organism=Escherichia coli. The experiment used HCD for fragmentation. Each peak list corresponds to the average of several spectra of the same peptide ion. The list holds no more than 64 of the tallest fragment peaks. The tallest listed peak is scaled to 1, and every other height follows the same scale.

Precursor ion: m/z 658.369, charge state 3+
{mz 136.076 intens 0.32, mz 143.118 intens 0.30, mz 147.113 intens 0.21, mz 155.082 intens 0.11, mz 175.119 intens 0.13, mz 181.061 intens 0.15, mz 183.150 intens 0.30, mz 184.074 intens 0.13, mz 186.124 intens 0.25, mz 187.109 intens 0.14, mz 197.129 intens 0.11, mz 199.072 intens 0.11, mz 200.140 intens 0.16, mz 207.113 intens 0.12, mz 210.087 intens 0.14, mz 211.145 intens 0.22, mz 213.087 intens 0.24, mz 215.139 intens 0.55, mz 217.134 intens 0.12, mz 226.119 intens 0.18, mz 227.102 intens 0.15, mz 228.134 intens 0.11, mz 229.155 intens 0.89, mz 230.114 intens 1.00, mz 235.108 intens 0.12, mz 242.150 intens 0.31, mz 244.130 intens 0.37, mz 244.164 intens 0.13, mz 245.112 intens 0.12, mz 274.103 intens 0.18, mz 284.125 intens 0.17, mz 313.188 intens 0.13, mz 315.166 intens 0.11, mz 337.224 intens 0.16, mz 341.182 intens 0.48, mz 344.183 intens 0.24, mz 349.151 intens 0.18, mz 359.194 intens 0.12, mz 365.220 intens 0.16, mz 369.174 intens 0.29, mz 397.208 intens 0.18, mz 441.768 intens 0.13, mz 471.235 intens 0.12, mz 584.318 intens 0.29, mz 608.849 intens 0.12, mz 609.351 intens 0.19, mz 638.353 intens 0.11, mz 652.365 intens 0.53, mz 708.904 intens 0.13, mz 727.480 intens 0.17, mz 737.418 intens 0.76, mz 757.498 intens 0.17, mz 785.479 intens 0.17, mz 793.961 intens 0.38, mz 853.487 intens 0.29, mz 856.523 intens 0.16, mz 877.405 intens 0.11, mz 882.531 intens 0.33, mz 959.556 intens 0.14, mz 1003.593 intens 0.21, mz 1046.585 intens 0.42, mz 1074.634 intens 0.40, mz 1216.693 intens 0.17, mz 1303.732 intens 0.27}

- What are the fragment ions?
  737.418 y14²⁺
652.365 y12²⁺
1046.585 y9
793.961 y15²⁺
369.174 b4-H2O
1303.732 y12
147.113 y1
274.103 b3
757.498 y6
1216.693 y11
959.556 y8
708.904 y13²⁺
608.849 y11²⁺
315.166 int. GISG
199.072 b2-H2O

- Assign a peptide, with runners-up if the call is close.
  ESGLLGISGLSSDLRVLEK (prob. 99%)

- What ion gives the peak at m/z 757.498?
  The ion at m/z 757.498 is y6, corresponding to the last 6 residues (LRVLEK), charge 1+.

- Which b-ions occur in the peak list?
  b3.

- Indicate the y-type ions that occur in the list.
  y1, y6, y8, y9, y11, y12, y13, y14 and y15.